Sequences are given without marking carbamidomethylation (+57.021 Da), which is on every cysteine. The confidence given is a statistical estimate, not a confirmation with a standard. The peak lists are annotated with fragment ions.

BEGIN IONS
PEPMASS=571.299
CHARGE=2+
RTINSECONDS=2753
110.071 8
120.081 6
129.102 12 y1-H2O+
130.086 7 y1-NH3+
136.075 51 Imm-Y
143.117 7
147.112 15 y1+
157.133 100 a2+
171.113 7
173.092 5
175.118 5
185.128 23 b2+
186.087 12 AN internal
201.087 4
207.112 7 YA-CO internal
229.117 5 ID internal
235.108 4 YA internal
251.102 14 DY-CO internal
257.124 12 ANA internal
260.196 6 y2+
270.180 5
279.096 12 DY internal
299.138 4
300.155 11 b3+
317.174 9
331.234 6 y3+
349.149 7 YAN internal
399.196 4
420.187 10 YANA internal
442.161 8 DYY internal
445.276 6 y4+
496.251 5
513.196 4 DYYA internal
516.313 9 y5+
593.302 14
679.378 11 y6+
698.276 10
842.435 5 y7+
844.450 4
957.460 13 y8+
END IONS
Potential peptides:
1. AIDYYANAIK, probability 99%
Modified residues: none; Intensity explained: 79%; Backbone bonds with an ion: 8 of 9; Protein: Uncharacterized protein (HMPREF9195_01049, A0AA87TF90); Neutral mass: 1140.583 Da

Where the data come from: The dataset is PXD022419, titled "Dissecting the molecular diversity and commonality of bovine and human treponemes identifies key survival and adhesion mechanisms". Proteolytic enzyme: trypsin. These spectra were measured on Q Exactive.